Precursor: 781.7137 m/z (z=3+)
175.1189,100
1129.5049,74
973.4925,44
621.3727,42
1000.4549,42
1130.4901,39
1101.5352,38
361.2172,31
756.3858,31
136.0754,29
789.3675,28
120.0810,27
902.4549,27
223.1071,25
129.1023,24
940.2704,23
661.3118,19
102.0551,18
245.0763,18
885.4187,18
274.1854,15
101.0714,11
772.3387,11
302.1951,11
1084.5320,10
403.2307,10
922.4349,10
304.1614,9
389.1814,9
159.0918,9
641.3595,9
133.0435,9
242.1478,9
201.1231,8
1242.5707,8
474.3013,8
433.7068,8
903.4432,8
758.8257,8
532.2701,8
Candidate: RLEELDEDEIQALQEEVER (confidence 99%)
Molecular formula: C97H159N27O40
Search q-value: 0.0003
Protein match: Uncharacterized protein (PTTT1_LOCUS12707, A0A8J9SZD5)
Position in protein: 15-33
Species: Phaeodactylum tricornutum
Peak annotations: y1 175.1189, b9 1129.5049, y8 973.4925, b8 1000.4549, y9 1101.5352, b6 756.3858, y6 789.3675, y7 902.4549, y5 661.3118, Imm-E 102.0551, internal DE 245.0763, b7 885.4187, Imm-Q 101.0714, y6-NH3 772.3387, y9-NH3 1084.5320, y3 403.2307, y2 304.1614, b5 641.3595, internal IQ 242.1478, b10 1242.5707, y4 532.2701

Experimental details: The sample was sourced from Phaeodactylum tricornutum. The sample: strain: Pt1 CCMP2561; material: cells; time: 7 days. Enzyme used for proteolysis: trypsin. MS/MS on Q Exactive HF, fragmentation by HCD.